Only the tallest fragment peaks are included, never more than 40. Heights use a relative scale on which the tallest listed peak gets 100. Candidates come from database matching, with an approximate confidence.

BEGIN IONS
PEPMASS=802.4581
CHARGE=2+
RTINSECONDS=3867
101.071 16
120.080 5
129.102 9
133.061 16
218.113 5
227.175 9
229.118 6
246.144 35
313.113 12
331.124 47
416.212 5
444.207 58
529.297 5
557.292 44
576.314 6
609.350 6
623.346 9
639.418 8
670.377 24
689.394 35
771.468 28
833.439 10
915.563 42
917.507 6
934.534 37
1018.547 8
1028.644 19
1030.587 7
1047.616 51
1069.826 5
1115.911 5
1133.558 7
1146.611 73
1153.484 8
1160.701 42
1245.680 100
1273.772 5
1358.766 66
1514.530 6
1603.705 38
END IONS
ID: DSQIIIYGKQVIIN (99%)
Formula: C73H122N18O22
Monoisotopic mass: 1602.8981 Da
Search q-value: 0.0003
Interpreted peaks:
133.061 → y1
246.144 → y2
771.468 → y7
934.534 → y8
1047.616 → y9
1160.701 → y10
1273.772 → y11
331.124 → b3
444.207 → b4
557.292 → b5
670.377 → b6
833.439 → b7
1018.547 → b9
1146.611 → b10
1245.680 → b11
623.346 → b11^2+
1358.766 → b12
229.118 → y2-17
917.507 → y8-17
1030.587 → y9-17
313.113 → b3-18
416.212 → a4
529.297 → a5
227.175 → int II
101.071 → Q immonium

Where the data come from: Sample species: Bos taurus. The workflow contained no protease digestion step.